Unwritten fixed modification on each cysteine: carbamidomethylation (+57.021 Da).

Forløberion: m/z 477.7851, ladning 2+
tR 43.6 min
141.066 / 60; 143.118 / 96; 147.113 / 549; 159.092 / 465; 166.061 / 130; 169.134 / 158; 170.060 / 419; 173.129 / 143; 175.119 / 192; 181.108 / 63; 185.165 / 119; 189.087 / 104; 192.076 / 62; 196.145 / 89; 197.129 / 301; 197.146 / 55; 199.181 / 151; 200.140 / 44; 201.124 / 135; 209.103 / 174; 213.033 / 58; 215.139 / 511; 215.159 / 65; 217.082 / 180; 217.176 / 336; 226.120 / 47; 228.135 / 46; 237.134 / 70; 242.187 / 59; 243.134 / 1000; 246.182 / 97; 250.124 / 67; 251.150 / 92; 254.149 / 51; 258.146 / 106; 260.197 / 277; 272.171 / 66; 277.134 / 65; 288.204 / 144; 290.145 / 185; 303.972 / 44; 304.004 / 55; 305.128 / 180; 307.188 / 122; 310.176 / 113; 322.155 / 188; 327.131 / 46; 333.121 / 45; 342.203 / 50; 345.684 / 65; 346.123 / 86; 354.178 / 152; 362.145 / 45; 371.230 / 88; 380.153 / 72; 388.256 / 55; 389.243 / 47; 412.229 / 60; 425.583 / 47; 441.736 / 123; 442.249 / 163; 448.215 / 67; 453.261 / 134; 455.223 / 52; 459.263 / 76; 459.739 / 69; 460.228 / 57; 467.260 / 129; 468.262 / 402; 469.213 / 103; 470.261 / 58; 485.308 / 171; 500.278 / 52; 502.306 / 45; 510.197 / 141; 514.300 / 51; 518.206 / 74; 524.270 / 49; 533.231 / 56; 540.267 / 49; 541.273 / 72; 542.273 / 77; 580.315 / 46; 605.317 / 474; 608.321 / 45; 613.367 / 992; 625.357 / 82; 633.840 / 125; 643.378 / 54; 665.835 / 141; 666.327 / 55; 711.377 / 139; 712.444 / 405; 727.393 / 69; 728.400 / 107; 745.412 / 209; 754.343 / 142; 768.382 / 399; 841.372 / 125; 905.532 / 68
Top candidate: LEVPQQIK
Est. probability: 0.95
Modified residues: none
Formula: C43H75N11O13
Theoretical neutral mass: 953.5546 Da
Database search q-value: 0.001
Measured neutral mass: 953.556 Da
Ions assigned:
- y(1), 147.113
- a(2), 215.139
- y(2)-H2O, 242.187
- b(2), 243.134
- y(2), 260.197
- y(5) 2+, 307.188
- b(3), 342.203
- int. PQQ, 354.178
- y(3)-NH3, 371.230
- y(3), 388.256
- int. PQQI, 467.260
- y(5), 613.367
- y(6), 712.444

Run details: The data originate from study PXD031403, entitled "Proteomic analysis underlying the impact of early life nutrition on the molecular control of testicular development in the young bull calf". Sample from Bos taurus. Sample conditions: material: testes parenchyma. Protease used: trypsin. Acquired on Q Exactive with HCD.